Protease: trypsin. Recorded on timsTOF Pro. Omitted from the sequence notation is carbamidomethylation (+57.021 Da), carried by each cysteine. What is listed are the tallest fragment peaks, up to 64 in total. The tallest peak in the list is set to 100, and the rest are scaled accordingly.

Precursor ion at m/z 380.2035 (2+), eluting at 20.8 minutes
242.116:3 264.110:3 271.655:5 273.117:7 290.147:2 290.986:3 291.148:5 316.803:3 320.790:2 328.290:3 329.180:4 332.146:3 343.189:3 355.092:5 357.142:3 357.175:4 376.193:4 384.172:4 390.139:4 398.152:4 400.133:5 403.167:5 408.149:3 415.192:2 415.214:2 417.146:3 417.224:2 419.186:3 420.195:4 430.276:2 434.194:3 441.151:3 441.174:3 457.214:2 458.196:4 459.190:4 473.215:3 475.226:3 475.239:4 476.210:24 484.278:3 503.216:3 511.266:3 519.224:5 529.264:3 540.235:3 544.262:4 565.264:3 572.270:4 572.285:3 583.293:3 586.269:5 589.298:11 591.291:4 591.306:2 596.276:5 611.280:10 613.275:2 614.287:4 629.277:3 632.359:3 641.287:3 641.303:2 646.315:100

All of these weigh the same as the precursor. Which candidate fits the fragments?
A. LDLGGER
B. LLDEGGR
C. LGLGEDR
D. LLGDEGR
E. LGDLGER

Pick C, LGLGEDR. b and y ions matched: 1 for A, 1 for B, 5 for C, 2 for D and 2 for E.

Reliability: secure
Peak assignments: 646.315 (y6), 476.210 (y4), 589.298 (y5), 273.117 (y2-NH3), 357.175 (internal GLGE), 459.190 (y4-NH3), 458.196 (y4-H2O), 572.270 (y5-NH3), 419.186 (y3), 290.147 (y2)